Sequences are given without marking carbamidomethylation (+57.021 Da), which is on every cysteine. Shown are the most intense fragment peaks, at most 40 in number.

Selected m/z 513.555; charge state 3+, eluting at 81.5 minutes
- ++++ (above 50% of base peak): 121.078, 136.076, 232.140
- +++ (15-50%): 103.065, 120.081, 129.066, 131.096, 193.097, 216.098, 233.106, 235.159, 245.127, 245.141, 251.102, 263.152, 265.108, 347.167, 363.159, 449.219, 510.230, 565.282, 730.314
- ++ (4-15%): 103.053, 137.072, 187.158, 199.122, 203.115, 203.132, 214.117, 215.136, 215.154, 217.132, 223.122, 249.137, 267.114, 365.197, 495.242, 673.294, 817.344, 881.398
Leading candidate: TNFSGAGSSGYYDGR, probability 0.99
PTMs: none
Formula: C65H91N19O25
Calculated mass: 1537.6433 Da
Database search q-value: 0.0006
Neutral mass: 1537.643 Da
Ions assigned:
m/z 136.076: imm(Y)
m/z 232.140: y2
m/z 510.230: y4
m/z 216.098: b2
m/z 120.081: imm(F)
m/z 730.314: y6
m/z 347.167: y3
m/z 673.294: y5
m/z 817.344: y7

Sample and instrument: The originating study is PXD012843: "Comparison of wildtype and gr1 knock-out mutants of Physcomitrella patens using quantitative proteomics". Taxon: Physcomitrium patens. The sample was digested using trypsin. Recorded with HCD fragmentation (instrument: Q Exactive).